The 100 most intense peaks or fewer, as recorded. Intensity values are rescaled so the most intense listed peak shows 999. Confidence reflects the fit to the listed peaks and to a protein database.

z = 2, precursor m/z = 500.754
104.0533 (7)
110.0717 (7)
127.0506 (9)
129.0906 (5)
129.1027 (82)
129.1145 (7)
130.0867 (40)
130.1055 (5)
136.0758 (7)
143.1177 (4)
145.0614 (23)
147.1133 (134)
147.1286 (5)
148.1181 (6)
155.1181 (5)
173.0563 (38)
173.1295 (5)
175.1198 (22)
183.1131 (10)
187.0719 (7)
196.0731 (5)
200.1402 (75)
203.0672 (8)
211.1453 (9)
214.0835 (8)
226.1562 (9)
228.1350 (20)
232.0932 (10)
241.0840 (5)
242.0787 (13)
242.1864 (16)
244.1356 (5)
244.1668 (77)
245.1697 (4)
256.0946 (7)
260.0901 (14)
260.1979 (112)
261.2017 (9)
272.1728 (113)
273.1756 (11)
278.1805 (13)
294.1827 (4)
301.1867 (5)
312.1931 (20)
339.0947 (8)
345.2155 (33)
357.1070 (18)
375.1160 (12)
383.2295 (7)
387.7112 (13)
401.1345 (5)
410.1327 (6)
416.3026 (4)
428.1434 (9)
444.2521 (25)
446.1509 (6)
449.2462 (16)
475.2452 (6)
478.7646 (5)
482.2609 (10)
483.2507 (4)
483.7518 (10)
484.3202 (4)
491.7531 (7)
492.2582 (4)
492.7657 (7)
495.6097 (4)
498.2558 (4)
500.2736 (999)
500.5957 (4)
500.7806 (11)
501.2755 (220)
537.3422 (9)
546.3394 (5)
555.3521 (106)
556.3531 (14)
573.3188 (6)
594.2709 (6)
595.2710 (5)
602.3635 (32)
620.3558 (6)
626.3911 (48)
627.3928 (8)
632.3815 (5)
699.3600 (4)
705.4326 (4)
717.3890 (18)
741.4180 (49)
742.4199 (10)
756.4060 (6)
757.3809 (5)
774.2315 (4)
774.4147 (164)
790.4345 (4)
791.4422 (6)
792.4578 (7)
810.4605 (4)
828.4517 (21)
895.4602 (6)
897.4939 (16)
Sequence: N(+0.98)GSDAPITPK
ID confidence: 0.99
Elemental formula: C42H69N11O17
Calculated mass: 999.4873 Da
Intensity explained: 28%
Cleavages seen: 7 of 9
Protein: DUF2193 domain-containing protein (MMP0961, Q6LYM9)
Measured neutral mass: 999.493 Da
What each peak is:
147.1133  y1
244.1668  y2
345.2155  y3
555.3521  y5
278.1805  y5^2
626.3911  y6
741.4180  y7
828.4517  y8
173.0563  b2
260.0901  b3
375.1160  b4
446.1509  b5
129.1027  y1-H2O
130.0867  y1-NH3
226.1562  y2-H2O
537.3422  y5-H2O
242.0787  b3-H2O
357.1070  b4-H2O
428.1434  b5-H2O
145.0614  a2
232.0932  a3
491.7531  prec-H2O^2
294.1827  internal PIT-H2O
312.1931  internal PIT
383.2295  internal APIT
130.1055  y1-H2O 13C
148.1181  y1 13C
245.1697  y2 13C
492.2582  prec-H2O^2 13C
556.3531  y5 13C
627.3928  y6 13C
742.4199  y7 13C

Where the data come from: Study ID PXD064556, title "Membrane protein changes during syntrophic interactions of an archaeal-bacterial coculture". The study's record names Nitratidesulfovibrio vulgaris str. Hildenborough and Methanococcus maripaludis S2. Sample conditions: material: whole cells; medium: CCMA medium, anaerobic, 37 °C; time: stationary phase. The digesting enzyme was trypsin. Recorded with HCD fragmentation (instrument: Orbitrap Exploris 480).